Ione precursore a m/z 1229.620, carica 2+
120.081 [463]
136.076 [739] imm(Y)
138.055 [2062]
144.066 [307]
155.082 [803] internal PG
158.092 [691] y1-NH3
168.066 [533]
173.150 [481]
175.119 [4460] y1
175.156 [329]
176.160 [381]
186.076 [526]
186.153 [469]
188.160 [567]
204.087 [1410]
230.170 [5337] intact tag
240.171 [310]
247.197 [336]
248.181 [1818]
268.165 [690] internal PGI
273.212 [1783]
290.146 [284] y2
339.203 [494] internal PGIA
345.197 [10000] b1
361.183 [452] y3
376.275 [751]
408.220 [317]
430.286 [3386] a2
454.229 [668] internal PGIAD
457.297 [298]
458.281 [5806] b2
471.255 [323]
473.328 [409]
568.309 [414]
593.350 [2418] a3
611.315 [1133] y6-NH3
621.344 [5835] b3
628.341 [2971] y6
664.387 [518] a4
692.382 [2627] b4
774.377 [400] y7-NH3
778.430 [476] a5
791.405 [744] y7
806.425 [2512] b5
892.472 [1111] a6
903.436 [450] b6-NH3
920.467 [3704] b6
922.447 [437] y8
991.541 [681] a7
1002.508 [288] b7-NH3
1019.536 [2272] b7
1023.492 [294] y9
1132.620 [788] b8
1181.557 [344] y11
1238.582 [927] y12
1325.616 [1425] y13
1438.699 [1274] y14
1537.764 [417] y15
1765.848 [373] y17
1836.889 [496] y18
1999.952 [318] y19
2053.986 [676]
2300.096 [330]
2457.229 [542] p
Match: (+229.16)-DLYANNVLSGGTTMYPGIADR as its M+1 isotope
Posterior probability: 90%
Modified residues: a TMT 6/10/11-plex tag on the N-terminus; Monoisotopic mass: 2456.2209 Da

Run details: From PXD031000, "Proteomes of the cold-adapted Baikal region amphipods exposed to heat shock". The sample: organism: Gammarus lacustris; material: whole body; mixed conditions: heat shock (24.6 °C, 24 h), control 6 °C before and after exposition, pooled reference. Digestion of the proteins employed trypsin. The peptides were measured on Q Exactive. Note that fragments of known charge are reported as if singly charged.